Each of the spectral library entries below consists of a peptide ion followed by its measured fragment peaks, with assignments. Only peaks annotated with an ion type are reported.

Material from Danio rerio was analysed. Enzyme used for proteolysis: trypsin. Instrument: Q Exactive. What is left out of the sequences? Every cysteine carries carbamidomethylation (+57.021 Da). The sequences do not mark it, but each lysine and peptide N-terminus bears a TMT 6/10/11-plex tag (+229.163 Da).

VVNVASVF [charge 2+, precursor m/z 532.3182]
	542.35  100 b3
	641.42  39 b4
	230.17  28 cleaved tag
	120.08  23 Imm-F
	428.31  22 b2
	781.48  21 b6-H2O
	329.24  18 b1
	712.46  18 b5
	613.42  14 a4
	301.24  6 a1
	514.36  5 a3
Estimated probability: 98%

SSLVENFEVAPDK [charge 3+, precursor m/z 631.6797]
	588.36  100 y3
	616.39  88 b4
	517.32  86 b3
	230.17  81 cleaved tag
	120.08  81 Imm-F
	376.28  78 y1
	859.47  63 b6
	745.43  33 b5
	491.30  31 y2
Estimated probability: 99%